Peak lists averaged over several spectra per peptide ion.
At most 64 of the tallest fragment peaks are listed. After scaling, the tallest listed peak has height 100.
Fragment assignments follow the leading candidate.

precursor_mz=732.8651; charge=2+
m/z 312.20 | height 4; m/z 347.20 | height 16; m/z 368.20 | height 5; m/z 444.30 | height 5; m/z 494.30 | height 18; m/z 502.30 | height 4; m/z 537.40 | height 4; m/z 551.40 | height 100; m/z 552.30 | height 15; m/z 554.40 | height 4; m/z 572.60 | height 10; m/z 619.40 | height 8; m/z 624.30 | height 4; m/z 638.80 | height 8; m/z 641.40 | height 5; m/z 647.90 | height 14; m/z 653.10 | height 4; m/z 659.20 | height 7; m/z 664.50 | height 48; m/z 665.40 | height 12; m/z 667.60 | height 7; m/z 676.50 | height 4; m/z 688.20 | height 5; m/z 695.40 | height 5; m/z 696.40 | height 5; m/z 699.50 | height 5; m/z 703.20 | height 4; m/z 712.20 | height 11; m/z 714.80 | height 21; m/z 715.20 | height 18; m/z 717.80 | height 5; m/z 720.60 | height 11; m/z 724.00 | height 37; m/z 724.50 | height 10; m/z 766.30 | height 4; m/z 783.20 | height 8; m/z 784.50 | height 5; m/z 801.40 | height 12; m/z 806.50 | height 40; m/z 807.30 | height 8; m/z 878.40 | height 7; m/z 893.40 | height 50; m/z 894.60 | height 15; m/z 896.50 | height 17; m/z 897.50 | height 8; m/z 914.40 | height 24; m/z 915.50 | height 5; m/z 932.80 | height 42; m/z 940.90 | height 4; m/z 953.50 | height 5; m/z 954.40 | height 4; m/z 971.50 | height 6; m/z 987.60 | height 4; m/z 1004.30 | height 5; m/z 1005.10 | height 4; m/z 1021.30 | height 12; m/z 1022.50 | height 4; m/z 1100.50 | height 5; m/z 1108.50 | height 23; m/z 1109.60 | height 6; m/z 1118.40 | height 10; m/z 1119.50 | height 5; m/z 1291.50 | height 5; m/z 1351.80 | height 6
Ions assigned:
- y3, 347.20
- y7++, 368.20
- b4, 444.30
- y4, 494.30
- y5, 551.40
- y5 M+1, 552.30
- b5-H2O, 554.40
- b5, 572.60
- y12-H2O++, 638.80
- b6-H2O, 641.40
- y12++, 647.90
- b6, 659.20
- y6, 664.50
- y6 M+1, 665.40
- y13++, 676.50
- b7-H2O, 712.20
- p-H2O++, 724.00
- b8-NH3, 784.50
- b8, 801.40
- y8, 806.50
- y9, 893.40
- y9 M+1, 894.60
- b9-H2O, 896.50
- b9, 914.40
- b9 M+1, 915.50
- b10-H2O, 953.50
- b10, 971.50
- y10, 1021.30
- b11-H2O, 1100.50
- y11, 1108.50
- y11 M+1, 1109.60
- b11, 1118.40
- b11 M+1, 1119.50
- y13, 1351.80
Possible sequences:
* IGWSQSAALGFGDR (confidence 0.99)
Modifications: none
Formula: C65H97N19O20
Calculated monoisotopic mass: 1463.7157 Da
Backbone bonds with an ion: 11 of 13
Protein: Protein transport protein yos1 (yos1, O13825)
Location: 30-43
Protein's organism: Schizosaccharomyces pombe
Order taken from the database: G12-R14

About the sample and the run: Sample from Schizosaccharomyces pombe. The spectra were recorded with CID fragmentation. Fragments were measured at unit resolution, so match them within 0.5 m/z.